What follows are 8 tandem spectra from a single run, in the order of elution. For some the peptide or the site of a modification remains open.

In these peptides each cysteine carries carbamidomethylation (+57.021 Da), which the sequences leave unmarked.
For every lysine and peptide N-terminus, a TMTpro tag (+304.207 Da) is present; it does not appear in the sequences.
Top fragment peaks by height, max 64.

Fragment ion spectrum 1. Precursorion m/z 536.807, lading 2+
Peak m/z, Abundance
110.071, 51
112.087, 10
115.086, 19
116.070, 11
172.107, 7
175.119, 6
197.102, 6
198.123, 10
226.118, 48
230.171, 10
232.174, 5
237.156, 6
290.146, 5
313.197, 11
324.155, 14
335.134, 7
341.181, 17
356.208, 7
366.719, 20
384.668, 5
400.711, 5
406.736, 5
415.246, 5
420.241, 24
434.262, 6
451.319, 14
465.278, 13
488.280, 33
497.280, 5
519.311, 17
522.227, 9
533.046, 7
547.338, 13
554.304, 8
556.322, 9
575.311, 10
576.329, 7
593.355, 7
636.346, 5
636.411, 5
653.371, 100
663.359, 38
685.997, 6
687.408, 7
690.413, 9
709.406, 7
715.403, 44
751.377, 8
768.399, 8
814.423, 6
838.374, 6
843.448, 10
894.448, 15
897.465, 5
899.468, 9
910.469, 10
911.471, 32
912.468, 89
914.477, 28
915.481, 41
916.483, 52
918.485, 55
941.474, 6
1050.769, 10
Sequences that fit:
- DVGRPQP (confident)
Molecular formula: C40[13C]7H78N12[15N]2O14
Matched peaks:
116.070 → y1
341.181 → y3
497.280 → y4
554.304 → y5
653.371 → y6
420.241 → b1
519.311 → b2
576.329 → b3
366.719 → b4^2+
415.246 → b5^2+
226.118 → y2-18
324.155 → y3-17
636.346 → y6-17
715.403 → b4-17
406.736 → b5-17^2+
313.197 → internal-VGR
112.087 → Imm-R-17

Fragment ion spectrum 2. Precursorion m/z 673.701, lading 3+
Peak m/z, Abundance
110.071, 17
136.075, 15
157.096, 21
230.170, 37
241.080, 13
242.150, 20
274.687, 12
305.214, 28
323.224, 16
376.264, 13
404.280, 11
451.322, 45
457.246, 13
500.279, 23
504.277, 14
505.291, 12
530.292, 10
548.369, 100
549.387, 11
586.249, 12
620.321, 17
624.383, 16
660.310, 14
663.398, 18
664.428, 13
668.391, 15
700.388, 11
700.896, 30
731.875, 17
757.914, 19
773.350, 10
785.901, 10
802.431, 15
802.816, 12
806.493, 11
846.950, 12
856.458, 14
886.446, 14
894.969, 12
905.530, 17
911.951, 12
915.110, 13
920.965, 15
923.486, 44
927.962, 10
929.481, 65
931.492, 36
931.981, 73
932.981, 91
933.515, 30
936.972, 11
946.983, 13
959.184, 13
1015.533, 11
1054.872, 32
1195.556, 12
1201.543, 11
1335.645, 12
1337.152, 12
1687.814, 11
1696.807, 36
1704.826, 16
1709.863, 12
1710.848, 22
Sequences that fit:
- AEDSLLAAEEAAAK, carrying a sodium ion in place of a proton (+21.982 Da) at an undetermined site (possible)
Matched peaks:
451.322 → y1
664.428 → y4
1015.533 → y7
700.388 → y11^2+
757.914 → y12^2+
505.291 → b2
620.321 → b3
933.515 → b6
802.431 → b5-18
905.530 → a6
305.214 → tag ion

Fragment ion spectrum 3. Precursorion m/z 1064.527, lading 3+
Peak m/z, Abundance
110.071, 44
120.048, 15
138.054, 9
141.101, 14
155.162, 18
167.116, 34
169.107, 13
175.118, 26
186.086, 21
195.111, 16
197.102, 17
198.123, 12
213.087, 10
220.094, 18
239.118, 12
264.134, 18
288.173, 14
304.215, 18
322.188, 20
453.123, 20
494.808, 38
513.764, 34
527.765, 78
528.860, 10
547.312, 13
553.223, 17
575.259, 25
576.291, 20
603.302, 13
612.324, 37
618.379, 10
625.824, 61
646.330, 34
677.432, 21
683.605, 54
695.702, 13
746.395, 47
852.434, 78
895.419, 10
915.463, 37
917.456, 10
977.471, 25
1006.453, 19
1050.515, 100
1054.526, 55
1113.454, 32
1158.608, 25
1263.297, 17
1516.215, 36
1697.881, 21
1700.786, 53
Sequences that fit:
- SANPQDHPVIQPNYLSTETDIEDFR with an M+1 precursor (possible)
- SANPQDHPVIQPN[Deamidated]YLSTETDIEDFR (unlikely)
A deamidated peptide is hard to tell from a heavier isotope of the unmodified one.
Matched peaks for the first candidate:
175.118 → y1
322.188 → y2
895.419 → y7
917.456 → b6
1054.526 → b7
527.765 → b7^2+
576.291 → b8^2+
625.824 → b9^2+
746.395 → b11^2+
1006.453 → y8-18
575.259 → internal-PQDHP
110.071 → Imm-H

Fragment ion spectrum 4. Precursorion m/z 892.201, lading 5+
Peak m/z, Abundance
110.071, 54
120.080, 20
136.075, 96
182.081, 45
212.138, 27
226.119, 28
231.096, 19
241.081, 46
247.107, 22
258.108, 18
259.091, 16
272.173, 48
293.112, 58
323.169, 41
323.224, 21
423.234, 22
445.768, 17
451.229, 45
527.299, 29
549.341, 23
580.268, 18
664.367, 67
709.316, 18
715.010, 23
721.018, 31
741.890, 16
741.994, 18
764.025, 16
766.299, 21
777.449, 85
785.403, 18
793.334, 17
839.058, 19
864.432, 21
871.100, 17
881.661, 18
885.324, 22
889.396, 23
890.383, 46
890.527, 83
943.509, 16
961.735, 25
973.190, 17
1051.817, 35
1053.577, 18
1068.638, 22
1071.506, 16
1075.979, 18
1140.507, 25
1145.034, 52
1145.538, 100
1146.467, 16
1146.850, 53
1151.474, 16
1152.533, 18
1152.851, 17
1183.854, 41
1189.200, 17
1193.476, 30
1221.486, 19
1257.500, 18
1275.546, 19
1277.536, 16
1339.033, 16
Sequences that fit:
- LMDILYASEEHEGHTEEPEAEEQAHEQQPPQQEEY with an M+2 precursor (probable)
Molecular formula: C184[13C]7H281N47[15N]2O72S
Matched peaks:
182.081 → y1
793.334 → y6
890.383 → y7
1275.546 → y10
549.341 → b2
664.367 → b3
777.449 → b4
890.527 → b5
1145.034 → b17^2+
839.058 → b19^3+
1189.200 → b28^3+
293.112 → y2-18
1071.506 → b16-18^2+
323.169 → internal-QPP
451.229 → internal-QQPP
580.268 → internal-PPQQE
709.316 → internal-PPQQEE
110.071 → Imm-H
136.075 → Imm-Y
1145.538 → b17^2+ 13C

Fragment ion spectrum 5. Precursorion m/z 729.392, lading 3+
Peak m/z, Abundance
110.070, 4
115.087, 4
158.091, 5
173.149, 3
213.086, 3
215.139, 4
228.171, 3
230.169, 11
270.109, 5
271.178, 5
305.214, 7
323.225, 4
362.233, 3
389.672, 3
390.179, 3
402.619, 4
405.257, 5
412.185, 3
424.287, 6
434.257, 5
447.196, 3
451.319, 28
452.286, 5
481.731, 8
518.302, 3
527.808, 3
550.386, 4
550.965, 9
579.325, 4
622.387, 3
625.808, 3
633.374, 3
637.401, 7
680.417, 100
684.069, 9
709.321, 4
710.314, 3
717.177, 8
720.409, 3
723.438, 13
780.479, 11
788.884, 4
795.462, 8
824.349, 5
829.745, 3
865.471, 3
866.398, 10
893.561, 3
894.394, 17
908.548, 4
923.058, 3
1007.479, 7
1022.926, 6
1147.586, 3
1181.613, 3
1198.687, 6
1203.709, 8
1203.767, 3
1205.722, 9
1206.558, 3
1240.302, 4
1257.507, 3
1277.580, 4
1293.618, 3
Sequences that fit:
- ECDN[Deamidated]ALRELETVK (likely)
- ECDNALRELETVK with an M+1 precursor (unlikely)
A deamidated peptide is hard to tell from a heavier isotope of the unmodified one.
Matched peaks for the first candidate:
451.319 → y1
550.386 → y2
780.479 → y4
893.561 → y5
434.257 → b1
709.321 → b3
824.349 → b4
1293.618 → b8
637.401 → y8-18^2+
305.214 → tag ion

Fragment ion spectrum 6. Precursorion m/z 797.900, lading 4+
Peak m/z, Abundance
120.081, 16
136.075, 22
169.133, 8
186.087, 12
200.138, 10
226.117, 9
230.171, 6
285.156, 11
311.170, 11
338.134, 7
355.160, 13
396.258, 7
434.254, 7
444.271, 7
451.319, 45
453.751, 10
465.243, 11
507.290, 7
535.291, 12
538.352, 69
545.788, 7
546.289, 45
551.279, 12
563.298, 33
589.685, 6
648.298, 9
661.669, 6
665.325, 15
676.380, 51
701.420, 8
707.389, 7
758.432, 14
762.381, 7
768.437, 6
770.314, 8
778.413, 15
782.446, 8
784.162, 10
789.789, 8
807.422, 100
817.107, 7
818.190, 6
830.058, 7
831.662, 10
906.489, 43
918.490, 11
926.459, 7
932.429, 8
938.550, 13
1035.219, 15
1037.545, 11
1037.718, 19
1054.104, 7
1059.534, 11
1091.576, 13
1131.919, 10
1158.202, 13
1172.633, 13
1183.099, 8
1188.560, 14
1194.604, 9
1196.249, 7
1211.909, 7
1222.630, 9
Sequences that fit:
- EEIMVQGMPQEPVNIEEGDGYSK with an M+1 precursor (confident)
Molecular formula: C125[13C]14H221N29[15N]4O47S2
Matched peaks:
451.319 → y1
538.352 → y2
701.420 → y3
758.432 → y4
1059.534 → y7
1188.560 → y8
434.254 → b1
563.298 → b2
676.380 → b3
807.422 → b4
906.489 → b5
1091.576 → b7
1222.630 → b8
926.459 → y14-17^2+
186.087 → internal-QG
226.117 → internal-PQ
285.156 → internal-VQG
311.170 → internal-PVN
355.160 → internal-PQE
551.279 → internal-PQEPV
665.325 → internal-PQEPVN
136.075 → Imm-Y

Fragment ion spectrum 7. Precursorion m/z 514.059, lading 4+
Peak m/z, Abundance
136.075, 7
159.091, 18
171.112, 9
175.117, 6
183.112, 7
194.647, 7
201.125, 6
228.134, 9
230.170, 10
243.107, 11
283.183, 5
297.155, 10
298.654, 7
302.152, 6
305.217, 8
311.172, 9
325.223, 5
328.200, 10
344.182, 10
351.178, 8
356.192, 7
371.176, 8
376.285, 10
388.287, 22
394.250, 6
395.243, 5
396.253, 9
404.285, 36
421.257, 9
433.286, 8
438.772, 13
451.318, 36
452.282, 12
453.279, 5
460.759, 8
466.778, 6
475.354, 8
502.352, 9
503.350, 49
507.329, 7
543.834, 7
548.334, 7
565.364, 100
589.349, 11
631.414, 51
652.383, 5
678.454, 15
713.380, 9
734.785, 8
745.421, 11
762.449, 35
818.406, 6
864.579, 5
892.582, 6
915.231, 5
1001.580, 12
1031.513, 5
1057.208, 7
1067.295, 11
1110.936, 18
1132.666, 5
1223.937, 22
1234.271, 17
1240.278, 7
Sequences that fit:
- VVQMLGSLGGQINK with an M+1 precursor (confident)
Molecular formula: C78[13C]14H160N20[15N]4O25S
Matched peaks:
451.318 → y1
565.364 → y2
283.183 → y2^2+
678.454 → y3
589.349 → y9^2+
404.285 → b1
503.350 → b2
631.414 → b3
762.449 → b4
1132.666 → b8
548.334 → y2-17
395.243 → y4-17^2+
745.421 → b4-17
1001.580 → b7-18
376.285 → a1
475.354 → a2
171.112 → internal-LG
183.112 → internal-SL-18
201.125 → internal-SL
228.134 → internal-VQ
243.107 → internal-GGQ
302.152 → internal-MLG
356.192 → internal-QIN
305.217 → tag ion

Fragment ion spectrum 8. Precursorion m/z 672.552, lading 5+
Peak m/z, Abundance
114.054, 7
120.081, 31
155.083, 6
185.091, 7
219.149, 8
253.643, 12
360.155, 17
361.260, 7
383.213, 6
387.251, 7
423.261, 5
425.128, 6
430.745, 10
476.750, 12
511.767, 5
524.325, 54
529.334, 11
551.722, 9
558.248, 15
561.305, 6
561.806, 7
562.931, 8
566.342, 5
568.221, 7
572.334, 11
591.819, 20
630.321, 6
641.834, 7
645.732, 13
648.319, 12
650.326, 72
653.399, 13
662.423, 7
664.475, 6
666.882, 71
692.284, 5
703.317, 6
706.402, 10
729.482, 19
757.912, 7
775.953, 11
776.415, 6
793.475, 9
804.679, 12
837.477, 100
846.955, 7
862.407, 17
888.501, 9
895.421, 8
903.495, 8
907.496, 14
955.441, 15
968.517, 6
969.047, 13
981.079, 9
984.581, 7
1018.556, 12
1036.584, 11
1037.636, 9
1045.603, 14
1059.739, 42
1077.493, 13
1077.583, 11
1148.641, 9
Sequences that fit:
- YFKPGMPFDLMVFVTNPDGSPAYR with an M+1 precursor (probable)
Molecular formula: C145[13C]14H235N31[15N]4O40S2
Matched peaks:
253.643 → y4^2+
650.326 → y6
862.407 → y8
1077.493 → y10
524.325 → b3^2+
666.882 → b6^2+
968.517 → b11^2+
706.402 → b7-18^2+
360.155 → internal-PFD
120.081 → Imm-F

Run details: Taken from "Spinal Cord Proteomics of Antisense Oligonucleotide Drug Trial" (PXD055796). Origin (species): Homo sapiens. Proteins were cut into peptides with trypsin. Precursors were fragmented using HCD; instrument: Orbitrap Astral.